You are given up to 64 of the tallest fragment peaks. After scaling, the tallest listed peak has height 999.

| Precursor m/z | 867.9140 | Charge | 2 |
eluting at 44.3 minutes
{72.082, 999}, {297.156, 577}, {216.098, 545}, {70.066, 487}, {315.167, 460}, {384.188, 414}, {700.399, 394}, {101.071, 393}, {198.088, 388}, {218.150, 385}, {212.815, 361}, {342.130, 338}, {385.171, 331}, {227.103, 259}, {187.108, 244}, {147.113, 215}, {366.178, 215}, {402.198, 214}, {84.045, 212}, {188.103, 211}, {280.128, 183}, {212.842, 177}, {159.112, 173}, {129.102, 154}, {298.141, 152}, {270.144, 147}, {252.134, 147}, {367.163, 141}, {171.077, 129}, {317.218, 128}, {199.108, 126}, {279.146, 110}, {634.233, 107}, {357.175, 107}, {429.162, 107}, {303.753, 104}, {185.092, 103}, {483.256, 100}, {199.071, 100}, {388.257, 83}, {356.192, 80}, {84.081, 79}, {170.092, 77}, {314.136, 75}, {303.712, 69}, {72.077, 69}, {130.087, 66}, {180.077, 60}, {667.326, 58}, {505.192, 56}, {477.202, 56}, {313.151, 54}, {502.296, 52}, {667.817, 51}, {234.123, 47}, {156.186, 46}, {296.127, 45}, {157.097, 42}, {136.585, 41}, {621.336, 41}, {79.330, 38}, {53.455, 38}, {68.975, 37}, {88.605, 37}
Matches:
#1 QSVSPEDYEPTNAVAK	0.99
Formula: C74H115N19O29 | Theoretical neutral mass: 1733.8108 Da | Error: +1.5 ppm | Explained intensity: 78% | Backbone bonds with an ion: 9 of 15 | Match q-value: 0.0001 | Taxon: Fructobacillus tropaeoli
Peak labels:
  70.066 P immonium
  72.082 V immonium
  84.045 E-H2O immonium
  84.081 K-NH3 immonium
  101.071 a1
  129.102 y1-H2O
  130.087 y1-NH3
  147.113 y1
  157.097 int SP-CO
  159.112 int SV-CO
  185.092 int SP
  187.108 int SV
  188.103 a2
  198.088 b2-H2O
  199.071 b2-NH3
  199.108 int PT
  216.098 b2
  218.150 y2
  227.103 int PE
  296.127 int SPE-H2O
  297.156 b3-H2O
  298.141 b3-NH3
  313.151 int PTN
  314.136 int SPE
  315.167 b3
  317.218 y3
  342.130 int PED
  356.192 int NAVA
  384.188 b4-H2O
  385.171 b4-NH3
  388.257 y4
  402.198 b4
  429.162 int SPED
  483.256 int PTNAV
  502.296 y5
  505.192 int PEDY
  634.233 int PEDYE
  700.399 y7

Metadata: The specimen is from Fructobacillus tropaeoli. Digestion: trypsin. Recorded with HCD fragmentation (instrument: Q Exactive HF).